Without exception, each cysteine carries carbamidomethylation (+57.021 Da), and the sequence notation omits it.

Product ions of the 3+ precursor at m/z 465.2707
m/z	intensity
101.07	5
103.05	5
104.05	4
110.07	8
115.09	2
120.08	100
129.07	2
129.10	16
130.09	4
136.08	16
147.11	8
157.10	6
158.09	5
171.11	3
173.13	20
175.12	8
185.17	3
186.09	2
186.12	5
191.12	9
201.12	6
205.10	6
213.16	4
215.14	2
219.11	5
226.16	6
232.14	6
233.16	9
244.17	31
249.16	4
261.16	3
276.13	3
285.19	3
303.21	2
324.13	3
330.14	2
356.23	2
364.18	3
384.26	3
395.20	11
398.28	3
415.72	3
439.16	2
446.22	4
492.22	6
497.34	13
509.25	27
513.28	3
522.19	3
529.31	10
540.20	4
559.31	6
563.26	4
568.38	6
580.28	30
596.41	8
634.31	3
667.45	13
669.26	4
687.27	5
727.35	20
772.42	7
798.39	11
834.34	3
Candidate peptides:
1. GKVIVVAFANYGR: firm, 99%
Elemental formula: C65H104N18O16
Calculated monoisotopic mass: 1392.7878 Da
Mass error: +1.8 ppm
Matched intensity: 58%
Protein match: SUEL-type lectin domain-containing protein (NEMVEDRAFT_v1g142168, A7T1R8)
Measured neutral mass: 1392.790 Da
Annotation:
120.08  immonium F
136.08  immonium Y
158.09  y1-NH3
171.11  int. VA
175.12  y1
185.17  int. VI-CO
186.09  int. AN
186.12  b2
191.12  int. AF-CO
213.16  int. VI
219.11  int. AF
232.14  y2
285.19  b3
364.18  y6 2+
395.20  y3
398.28  b4
492.22  y4-NH3
497.34  b5
509.25  y4
563.26  y5-NH3
580.28  y5
596.41  b6
667.45  b7
727.35  y6
798.39  y7

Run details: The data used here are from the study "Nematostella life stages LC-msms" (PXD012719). Source species: Nematostella vectensis. Enzymatic digestion was performed using trypsin. Acquisition instrument: Q Exactive. Fragments with a clear isotope pattern were recalculated as singly charged ions.